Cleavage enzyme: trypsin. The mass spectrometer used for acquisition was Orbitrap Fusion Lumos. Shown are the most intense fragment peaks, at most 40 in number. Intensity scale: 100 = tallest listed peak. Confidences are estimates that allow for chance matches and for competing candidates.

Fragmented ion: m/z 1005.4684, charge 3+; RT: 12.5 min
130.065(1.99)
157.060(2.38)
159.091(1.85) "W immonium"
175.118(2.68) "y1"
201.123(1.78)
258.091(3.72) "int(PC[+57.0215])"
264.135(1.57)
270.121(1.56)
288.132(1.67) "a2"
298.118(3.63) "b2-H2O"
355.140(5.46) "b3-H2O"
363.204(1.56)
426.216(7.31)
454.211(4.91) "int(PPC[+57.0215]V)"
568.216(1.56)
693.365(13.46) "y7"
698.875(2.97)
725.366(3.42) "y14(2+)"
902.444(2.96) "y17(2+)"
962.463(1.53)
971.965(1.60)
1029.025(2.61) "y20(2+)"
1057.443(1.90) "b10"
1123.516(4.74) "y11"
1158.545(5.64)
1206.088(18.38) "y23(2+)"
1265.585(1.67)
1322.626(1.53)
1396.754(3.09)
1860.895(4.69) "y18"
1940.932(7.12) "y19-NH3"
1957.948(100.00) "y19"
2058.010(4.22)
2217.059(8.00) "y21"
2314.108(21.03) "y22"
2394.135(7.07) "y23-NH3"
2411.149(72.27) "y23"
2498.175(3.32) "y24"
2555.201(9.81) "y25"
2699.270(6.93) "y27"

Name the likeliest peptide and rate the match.
EWGSGSPPC[+57.0215]VPGPQEGLRPMSDSVGGAFR, almost certain, 99%

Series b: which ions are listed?
b10.

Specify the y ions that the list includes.
y1, y7, y11, y14, y17, y18, y19, y20, y21, y22, y23, y24, y25 and y27.

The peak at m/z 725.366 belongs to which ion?
What appears at m/z 725.366 is y14(2+), namely the last 14 residues (GLRPMSDSVGGAFR), charge 2+.